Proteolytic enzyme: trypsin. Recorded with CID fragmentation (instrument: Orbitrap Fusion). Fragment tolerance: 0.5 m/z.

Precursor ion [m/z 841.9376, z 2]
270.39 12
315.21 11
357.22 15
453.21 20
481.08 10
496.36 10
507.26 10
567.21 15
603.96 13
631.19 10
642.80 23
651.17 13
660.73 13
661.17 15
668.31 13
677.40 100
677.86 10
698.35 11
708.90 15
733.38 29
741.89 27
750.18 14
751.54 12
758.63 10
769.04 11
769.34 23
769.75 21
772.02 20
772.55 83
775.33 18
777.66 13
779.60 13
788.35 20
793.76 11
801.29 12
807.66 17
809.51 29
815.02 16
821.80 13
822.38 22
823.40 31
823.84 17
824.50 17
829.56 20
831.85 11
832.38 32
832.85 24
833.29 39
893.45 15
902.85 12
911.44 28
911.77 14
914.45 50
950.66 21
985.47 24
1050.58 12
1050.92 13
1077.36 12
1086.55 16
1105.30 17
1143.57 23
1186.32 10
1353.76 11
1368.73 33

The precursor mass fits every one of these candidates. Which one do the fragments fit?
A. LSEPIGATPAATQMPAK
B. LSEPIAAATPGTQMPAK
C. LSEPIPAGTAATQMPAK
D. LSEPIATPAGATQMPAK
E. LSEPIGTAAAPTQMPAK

E fits best.

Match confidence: confident, 99%
Fragment assignments: y(3) = 315.21 | y(7) = 772.55 | y(9) = 914.45 | y(10) = 985.47 | y(11) = 1086.55 | y(12) = 1143.57 | y(14) = 1353.76 | y(14)++ = 677.40 | y(15)++ = 741.89 | b(7) = 698.35 | b(8) = 769.34 | b(10) = 911.44 | b(14) = 1368.73 | b(9)-H2O = 822.38 | b(10)-H2O = 893.45 | parent-H2O++ = 833.29